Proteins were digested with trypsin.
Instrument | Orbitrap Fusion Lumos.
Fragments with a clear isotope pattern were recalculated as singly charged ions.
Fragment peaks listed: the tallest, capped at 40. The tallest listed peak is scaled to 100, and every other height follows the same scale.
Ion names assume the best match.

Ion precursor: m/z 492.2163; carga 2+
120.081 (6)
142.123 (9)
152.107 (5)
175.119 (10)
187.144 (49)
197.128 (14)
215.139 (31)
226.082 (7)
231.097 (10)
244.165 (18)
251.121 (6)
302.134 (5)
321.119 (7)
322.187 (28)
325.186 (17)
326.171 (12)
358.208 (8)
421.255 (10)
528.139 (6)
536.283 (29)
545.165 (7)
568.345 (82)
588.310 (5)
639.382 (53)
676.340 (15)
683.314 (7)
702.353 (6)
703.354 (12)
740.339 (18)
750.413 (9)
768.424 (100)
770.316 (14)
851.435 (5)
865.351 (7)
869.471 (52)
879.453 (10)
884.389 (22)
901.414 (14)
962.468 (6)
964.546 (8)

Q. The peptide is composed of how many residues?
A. 8 residues long.

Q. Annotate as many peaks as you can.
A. 175.119 = y1 +R, 322.187 = y2 +F, 421.255 = y3 +V, 536.283 = y4 +D, 683.314 = y5 +M[Oxidation], 740.339 = y6 +G, 676.340 = y6-CH4SO, 226.082 = b2-H2O, 545.165 = b5-H2O, 120.081 = Imm-F

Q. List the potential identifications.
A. ENGM[Oxidation]DVFR
P(correct): 0.99

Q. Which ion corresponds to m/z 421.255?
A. That peak, m/z 421.255, is y3: the last 3 residues (VFR), charge 1+.

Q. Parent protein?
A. Pyruvate carboxylase, mitochondrial (PC, P11498), residues 668 to 675.